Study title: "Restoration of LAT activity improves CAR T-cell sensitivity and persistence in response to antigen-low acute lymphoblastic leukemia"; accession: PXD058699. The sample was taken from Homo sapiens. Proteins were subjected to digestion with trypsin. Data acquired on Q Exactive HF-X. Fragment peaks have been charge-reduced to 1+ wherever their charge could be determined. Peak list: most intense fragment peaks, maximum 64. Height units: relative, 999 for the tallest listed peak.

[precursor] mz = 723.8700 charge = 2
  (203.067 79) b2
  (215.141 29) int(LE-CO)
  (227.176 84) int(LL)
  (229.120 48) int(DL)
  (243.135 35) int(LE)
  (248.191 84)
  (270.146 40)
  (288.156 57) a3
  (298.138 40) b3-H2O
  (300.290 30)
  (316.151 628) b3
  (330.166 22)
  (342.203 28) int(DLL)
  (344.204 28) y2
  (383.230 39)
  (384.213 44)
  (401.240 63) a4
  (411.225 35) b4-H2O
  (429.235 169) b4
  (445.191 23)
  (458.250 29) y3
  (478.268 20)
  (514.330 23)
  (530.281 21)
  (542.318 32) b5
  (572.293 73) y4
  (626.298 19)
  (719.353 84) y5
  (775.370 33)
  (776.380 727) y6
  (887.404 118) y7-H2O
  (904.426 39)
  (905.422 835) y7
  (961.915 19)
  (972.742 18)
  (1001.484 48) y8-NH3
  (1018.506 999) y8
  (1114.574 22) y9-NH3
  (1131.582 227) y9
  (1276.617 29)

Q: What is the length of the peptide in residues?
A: It contains 12 residues.

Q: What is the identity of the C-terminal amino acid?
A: R, arginine.

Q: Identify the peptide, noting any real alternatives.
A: SDLLLEGFNNYR[Label:13C(6)] (high)

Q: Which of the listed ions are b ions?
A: b2, b3, b4 and b5.